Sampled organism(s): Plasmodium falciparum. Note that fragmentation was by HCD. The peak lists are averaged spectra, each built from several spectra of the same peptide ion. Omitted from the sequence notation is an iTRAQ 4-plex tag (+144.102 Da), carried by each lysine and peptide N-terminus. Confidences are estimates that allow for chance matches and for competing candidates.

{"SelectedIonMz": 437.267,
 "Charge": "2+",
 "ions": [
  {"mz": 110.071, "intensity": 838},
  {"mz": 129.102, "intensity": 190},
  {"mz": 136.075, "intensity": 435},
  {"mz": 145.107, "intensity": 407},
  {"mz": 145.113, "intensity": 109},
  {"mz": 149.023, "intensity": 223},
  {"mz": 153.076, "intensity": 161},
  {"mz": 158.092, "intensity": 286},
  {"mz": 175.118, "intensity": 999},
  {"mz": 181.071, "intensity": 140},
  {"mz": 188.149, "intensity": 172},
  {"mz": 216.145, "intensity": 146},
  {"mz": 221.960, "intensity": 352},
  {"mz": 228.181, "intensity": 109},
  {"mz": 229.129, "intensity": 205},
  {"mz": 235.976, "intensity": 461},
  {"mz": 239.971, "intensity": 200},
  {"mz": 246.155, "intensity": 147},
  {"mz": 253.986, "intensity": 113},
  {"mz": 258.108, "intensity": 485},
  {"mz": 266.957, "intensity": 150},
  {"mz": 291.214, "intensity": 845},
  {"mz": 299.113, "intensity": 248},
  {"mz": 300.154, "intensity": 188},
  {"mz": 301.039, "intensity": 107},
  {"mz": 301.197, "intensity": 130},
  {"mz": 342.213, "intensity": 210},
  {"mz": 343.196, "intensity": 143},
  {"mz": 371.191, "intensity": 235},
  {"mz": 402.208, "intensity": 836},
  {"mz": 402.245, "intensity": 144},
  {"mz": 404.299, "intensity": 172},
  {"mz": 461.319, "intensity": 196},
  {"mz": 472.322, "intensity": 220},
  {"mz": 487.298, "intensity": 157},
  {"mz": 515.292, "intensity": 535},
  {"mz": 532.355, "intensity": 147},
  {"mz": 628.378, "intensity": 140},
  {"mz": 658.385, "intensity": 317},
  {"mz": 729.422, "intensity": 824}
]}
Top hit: AGEILAR [99%]
Modified residues: only the fixed ones | Theoretical neutral mass: 872.5202 Da | Organism: Plasmodium falciparum | Order not fixed by the main ion series: G2-E3
Peak labels: cleaved tag (145.107), y(1)-NH3 (158.092), y(1) (175.118), a(1) (188.149), b(1) (216.145), y(2)-NH3 (229.129), y(2) (246.155), GEI internal (300.154), y(3)-NH3 (342.213), b(3) (402.208), y(4) (472.322), a(4) (487.298), b(4) (515.292), b(5) (628.378), y(6) (658.385)